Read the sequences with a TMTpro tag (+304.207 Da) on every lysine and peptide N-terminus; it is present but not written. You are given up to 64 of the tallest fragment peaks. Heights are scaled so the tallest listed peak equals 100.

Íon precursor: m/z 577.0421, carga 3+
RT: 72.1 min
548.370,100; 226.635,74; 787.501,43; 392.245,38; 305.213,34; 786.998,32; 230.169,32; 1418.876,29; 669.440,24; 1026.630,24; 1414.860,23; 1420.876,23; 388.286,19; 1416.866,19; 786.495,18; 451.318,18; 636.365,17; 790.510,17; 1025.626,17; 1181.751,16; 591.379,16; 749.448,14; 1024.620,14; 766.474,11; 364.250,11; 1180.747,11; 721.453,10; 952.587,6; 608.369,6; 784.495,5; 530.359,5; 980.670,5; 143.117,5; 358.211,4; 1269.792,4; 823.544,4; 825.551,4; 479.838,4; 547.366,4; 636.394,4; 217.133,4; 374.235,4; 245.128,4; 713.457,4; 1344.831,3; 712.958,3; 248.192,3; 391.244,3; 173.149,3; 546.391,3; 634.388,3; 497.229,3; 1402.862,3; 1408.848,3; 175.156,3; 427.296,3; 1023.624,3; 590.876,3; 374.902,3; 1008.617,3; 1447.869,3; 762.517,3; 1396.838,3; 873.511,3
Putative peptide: SPFLKPK
Conf.: 99%
PTMs: only the fixed ones; Formula: C64[13C]21H140N12[15N]6O18; Error: -4.3 ppm; Bonds covered: 5 of 6; Protein: FYVE and coiled-coil domain-containing protein 1 (Fyco1, Q8VDC1); Residues whose order the peaks leave open: P2-F3
Peak annotations: 305.213 (whole tag) | 358.211 (PFL internal) | 364.250 (a1) | 392.245 (b1) | 451.318 (y1) | 530.359 (y2-H2O) | 548.370 (y2) | 591.379 (b5++) | 608.369 (a3) | 636.365 (b3) | 669.440 (y6++) | 721.453 (a4) | 749.448 (b4) | 790.510 (PFLK internal) | 980.670 (y3) | 1181.751 (b5)

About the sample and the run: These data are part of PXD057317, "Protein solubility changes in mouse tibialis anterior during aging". The sample analysed here came from Mus musculus. Sample details: material: tibialis anterior muscle; fraction: 54. Digestion enzyme: trypsin. Mass spectrometer: Orbitrap Exploris 480. Fragmentation method: HCD.